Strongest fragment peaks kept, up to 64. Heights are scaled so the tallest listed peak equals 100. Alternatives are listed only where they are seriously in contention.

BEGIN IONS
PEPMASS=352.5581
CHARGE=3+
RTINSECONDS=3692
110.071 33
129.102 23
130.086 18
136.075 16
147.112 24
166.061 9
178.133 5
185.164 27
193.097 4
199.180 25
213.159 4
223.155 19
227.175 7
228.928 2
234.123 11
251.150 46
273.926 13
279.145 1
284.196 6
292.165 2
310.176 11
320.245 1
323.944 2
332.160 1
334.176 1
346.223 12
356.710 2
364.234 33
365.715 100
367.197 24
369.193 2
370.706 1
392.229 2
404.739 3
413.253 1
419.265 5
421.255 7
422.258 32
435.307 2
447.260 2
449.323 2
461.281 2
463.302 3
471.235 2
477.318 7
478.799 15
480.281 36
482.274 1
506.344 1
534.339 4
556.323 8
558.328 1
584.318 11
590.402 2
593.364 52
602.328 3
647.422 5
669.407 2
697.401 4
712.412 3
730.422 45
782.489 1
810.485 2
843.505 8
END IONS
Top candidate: VLLHLLGYK - near certain
Modifications: none; Precursor mass error: -1.4 ppm; Share of listed intensity explained: 82%; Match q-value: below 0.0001; Precursor neutral mass: 1054.652 Da; Cleavage: one end was not made by the enzyme
Peak annotations: y1 = 147.112; y2 = 310.176; y3 = 367.197; y4 = 480.281; y5 = 593.364; y6 = 730.422; y6^2+ = 365.715; y7 = 843.505; y7^2+ = 422.258; y8^2+ = 478.799; b2 = 213.159; b4 = 463.302; y1-H2O = 129.102; y1-NH3 = 130.086; y2-H2O = 292.165; a2 = 185.164; a4 = 435.307; internal-LL-CO = 199.180; internal-LH-CO = 223.155; internal-LL = 227.175; internal-LH = 251.150; internal-LLG = 284.196; internal-LGY = 334.176; internal-LLH = 364.234; internal-HLLG = 421.255; internal-LLGY = 447.260; internal-LLHL = 477.318; immonium H = 110.071; immonium Y = 136.075

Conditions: The study covers Yarrowia lipolytica and Rhodotorula toruloides. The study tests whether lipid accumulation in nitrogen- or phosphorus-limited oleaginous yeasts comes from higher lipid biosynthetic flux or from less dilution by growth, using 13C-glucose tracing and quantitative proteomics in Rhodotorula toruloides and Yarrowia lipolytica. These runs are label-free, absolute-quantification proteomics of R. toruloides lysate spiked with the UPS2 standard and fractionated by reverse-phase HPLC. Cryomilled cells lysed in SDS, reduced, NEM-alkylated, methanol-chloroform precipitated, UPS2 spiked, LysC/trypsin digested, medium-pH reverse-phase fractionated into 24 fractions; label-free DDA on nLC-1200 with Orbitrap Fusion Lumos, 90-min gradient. Sample details: strain: IFO0880; material: cells; method: label-free data-dependent acquisition, Orbitrap Fusion Lumos. The digesting enzyme was trypsin. The peptide ions were fragmented by HCD.